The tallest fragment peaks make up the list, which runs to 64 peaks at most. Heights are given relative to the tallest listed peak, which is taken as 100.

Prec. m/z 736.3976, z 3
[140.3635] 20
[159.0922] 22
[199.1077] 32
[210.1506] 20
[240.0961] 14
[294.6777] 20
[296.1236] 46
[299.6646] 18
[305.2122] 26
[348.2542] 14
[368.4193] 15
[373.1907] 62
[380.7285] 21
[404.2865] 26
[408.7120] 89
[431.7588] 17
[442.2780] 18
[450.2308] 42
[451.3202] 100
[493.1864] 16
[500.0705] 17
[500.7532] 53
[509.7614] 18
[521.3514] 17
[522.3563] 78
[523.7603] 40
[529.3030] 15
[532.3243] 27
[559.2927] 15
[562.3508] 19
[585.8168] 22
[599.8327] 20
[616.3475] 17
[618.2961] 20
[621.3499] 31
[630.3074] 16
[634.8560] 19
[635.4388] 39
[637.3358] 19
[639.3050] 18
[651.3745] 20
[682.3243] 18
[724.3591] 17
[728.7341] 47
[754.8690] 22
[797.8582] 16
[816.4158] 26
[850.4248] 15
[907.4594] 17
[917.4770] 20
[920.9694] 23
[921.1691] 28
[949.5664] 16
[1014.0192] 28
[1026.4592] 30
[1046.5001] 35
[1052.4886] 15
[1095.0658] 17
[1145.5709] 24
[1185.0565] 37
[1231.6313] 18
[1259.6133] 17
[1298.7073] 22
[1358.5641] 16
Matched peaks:
451.3202  y1
408.7120  b5^2
522.3563  y2
373.1907  b4^2
450.2308  b6-H2O^2
523.7603  b7^2
635.4388  y3
1046.5001  b7
305.2122  cleaved tag
816.4158  b5
1145.5709  b8
917.4770  b6
442.2780  b1
299.6646  b3-H2O^2
1259.6133  b9
616.3475  b3
630.3074  b9^2
529.3030  b2
Putative peptide: (+304.21)-HSSEATEVNPESLAK(+304.21)
ID confidence: very high, 99%
Alternative assignments: -
Chemical formula: C82[13C]14H157N21[15N]4O33 | Precursor mass error: -0.8 ppm | Intensity explained: 40% | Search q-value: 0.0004 | Species: Homo sapiens | Precursor neutral mass: 2206.171 Da

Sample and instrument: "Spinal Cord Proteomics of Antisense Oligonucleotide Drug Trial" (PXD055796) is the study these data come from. The sample derives from Homo sapiens. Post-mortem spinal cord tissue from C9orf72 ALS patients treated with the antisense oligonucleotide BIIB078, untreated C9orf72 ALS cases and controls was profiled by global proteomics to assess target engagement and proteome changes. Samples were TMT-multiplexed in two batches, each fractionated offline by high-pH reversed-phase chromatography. Experimental condition: run type: fraction series; material: spinal cord tissue; extract: high-pH reversed-phase peptide fraction; fraction: 55. Digest: trypsin. Note that the data were acquired on Orbitrap Astral with HCD fragmentation.